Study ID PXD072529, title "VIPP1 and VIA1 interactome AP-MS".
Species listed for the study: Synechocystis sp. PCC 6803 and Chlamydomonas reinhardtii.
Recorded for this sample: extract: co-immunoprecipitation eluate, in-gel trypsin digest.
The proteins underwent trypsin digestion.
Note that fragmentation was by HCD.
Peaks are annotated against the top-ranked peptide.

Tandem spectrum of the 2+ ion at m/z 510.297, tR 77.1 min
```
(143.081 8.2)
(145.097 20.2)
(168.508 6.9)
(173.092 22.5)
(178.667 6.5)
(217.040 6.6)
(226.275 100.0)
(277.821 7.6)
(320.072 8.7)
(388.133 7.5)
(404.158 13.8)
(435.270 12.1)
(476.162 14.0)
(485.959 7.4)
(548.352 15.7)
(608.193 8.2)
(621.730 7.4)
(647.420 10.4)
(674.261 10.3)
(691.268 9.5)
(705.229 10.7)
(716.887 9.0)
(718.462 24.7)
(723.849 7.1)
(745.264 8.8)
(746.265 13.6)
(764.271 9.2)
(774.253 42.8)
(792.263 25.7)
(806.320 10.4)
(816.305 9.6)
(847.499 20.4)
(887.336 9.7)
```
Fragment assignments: a2 (145.097), b2 (173.092), y3 (435.270), y4 (548.352), y5 (647.420), y6 (718.462), y7 (847.499)
Candidate sequences:
#1 TAEAVLFLR (99%)
Formula: C47H78N12O13
Intensity explained: 25%
Source protein: Uncharacterized protein (CHLRE_17g734516v5, A8IW48)
Position in protein: 113-121
Precursor neutral mass: 1018.579 Da